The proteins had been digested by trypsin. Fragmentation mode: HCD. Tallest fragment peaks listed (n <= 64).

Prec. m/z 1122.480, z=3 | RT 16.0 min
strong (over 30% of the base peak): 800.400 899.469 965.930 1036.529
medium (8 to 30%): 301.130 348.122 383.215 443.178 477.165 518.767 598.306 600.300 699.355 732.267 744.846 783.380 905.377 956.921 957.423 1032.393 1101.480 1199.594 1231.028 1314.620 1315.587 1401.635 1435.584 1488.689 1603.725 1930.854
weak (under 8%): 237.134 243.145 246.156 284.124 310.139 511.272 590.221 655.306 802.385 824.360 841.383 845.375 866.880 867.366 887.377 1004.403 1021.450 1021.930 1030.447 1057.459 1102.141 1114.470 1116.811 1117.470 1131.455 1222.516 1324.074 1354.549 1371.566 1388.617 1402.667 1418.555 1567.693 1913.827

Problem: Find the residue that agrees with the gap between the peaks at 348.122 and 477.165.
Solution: Observed 129.043, residue mass 129.043, matched to glutamate (E).

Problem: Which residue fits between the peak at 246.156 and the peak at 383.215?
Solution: Observed difference: 137.059. Matching residue: histidine (H). Residue mass: 137.059.

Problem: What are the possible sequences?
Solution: M[Oxidation]AEENKWTDNAEPTEDSSDYHVTTSQHAR (99%)

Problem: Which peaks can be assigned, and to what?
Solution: 237.134 HV internal | 243.145 NK internal | 246.156 y2 | 284.124 b3-CH4SO | 301.130 YH internal | 348.122 b3 | 383.215 y3 | 443.178 PTED internal | 477.165 b4 | 511.272 y4 | 518.767 y9^2 | 598.306 y5 | 600.300 y10^2 | 655.306 b6-CH4SO | 699.355 y6 | 744.846 y13^2 | 783.380 y7-NH3 | 800.400 y7 | 841.383 b7-CH4SO | 866.880 y15^2 | 887.377 b7-H2O | 899.469 y8 | 905.377 b7 | 956.921 y17-H2O^2 | 957.423 y17-NH3^2 | 965.930 y17^2 | 1021.450 y18-H2O^2 | 1021.930 y18-NH3^2 | 1030.447 y18^2 | 1036.529 y9 | 1057.459 y19-NH3^2 | 1114.470 y20-NH3^2 | 1116.811 prec-NH3^3 | 1199.594 y10 | 1222.516 y22-NH3^2 | 1231.028 y22^2 | 1314.620 y11 | 1324.074 y23^2 | 1418.555 b12-NH3 | 1435.584 b12 | 1488.689 y13 | 1913.827 y17-NH3 | 1930.854 y17

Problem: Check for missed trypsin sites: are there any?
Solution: Yes, 1; the enzyme did not cut after K6.